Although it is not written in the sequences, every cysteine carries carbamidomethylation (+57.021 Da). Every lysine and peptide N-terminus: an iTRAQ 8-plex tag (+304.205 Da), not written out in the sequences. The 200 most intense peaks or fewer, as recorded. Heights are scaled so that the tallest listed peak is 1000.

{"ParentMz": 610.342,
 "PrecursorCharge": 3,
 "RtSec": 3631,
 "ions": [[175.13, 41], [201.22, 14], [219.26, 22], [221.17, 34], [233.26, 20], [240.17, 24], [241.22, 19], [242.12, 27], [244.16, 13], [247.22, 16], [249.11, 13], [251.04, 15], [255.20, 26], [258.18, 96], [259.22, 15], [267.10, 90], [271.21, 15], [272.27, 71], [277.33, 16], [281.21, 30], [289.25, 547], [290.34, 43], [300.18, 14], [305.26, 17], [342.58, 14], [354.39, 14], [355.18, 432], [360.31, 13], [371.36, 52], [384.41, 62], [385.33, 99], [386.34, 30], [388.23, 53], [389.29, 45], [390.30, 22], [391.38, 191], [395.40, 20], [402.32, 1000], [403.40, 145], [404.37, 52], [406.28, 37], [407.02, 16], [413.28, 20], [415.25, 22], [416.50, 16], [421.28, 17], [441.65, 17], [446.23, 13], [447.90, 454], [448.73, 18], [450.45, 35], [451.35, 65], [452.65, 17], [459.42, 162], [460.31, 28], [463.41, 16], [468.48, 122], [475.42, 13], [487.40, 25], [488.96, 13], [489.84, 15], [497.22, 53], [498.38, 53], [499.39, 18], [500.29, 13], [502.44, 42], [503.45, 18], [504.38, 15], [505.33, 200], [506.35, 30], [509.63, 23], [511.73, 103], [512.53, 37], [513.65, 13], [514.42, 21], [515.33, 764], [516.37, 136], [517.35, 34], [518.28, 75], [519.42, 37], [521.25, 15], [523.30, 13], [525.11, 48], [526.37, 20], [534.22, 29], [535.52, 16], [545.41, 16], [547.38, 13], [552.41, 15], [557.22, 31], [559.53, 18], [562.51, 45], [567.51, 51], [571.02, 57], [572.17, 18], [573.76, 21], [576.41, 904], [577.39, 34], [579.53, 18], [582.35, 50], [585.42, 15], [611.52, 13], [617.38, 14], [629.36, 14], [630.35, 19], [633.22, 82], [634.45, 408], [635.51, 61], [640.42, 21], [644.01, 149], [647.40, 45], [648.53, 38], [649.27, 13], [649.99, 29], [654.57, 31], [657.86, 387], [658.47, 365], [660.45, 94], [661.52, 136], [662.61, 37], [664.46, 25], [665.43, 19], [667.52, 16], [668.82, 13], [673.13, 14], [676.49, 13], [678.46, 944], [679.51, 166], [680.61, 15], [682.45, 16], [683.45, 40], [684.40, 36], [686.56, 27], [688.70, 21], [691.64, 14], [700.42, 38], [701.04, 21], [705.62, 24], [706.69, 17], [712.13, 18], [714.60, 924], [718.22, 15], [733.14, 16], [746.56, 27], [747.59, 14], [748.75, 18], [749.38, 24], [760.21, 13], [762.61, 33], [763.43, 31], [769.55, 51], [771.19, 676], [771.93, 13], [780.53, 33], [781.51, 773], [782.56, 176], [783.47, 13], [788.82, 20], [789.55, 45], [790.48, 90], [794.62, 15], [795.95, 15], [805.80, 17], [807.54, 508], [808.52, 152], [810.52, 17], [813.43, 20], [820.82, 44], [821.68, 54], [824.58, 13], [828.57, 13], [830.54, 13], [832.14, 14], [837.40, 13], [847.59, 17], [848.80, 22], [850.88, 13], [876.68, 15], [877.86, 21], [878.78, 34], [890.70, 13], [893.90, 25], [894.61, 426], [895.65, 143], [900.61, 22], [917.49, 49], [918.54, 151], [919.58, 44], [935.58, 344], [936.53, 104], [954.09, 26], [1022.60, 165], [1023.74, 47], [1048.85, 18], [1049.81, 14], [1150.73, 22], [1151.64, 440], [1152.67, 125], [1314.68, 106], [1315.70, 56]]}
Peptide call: TVEFLQEYIINR
Match confidence: 0.99
Mods: only the fixed ones | Calculated monoisotopic mass: 1828.0038 Da | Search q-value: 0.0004 | Measured neutral mass: 1828.004 Da
Fragment matches: 175.13 is y1+; 289.25 is y2+; 402.32 is y3+; 515.33 is y4+; 258.18 is y4++; 678.46 is y5+; 807.54 is y6+; 935.58 is y7+; 468.48 is y7++; 406.28 is b1+; 505.33 is b2+; 634.45 is b3+; 781.51 is b4+; 391.38 is b4++; 894.61 is b5+; 447.90 is b5++; 1022.60 is b6+; 511.73 is b6++; 1151.64 is b7+; 576.41 is b7++; 1314.68 is b8+; 657.86 is b8++; 714.60 is b9++; 771.19 is b10++; 385.33 is y3-NH3+; 498.38 is y4-NH3+; 660.45 is y5-H2O+; 661.52 is y5-NH3+; 790.48 is y6-NH3+; 918.54 is y7-NH3+; 459.42 is y7-H2O++; 487.40 is b2-H2O+; 386.34 is y3-NH3+ isotope; 403.40 is y3+ isotope; 499.39 is y4-NH3+ isotope; 506.35 is b2+ isotope; 516.37 is y4+ isotope; 635.51 is b3+ isotope; 662.61 is y5-NH3+ isotope; 679.51 is y5+ isotope; 782.56 is b4+ isotope; 808.52 is y6+ isotope; 895.65 is b5+ isotope; 919.58 is y7-NH3+ isotope; 936.53 is y7+ isotope; 1023.74 is b6+ isotope; 1152.67 is b7+ isotope; 1315.70 is b8+ isotope

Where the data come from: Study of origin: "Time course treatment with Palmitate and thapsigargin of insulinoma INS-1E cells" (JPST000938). The sample derives from Rattus rattus. Experimental condition: material: INS-1E insulinoma cells; strain: INS-1E. Enzyme used for proteolysis: trypsin. Fragmentation: CID; instrument: LTQ Orbitrap Velos. Fragment masses are of low resolution, good to about 0.5 m/z.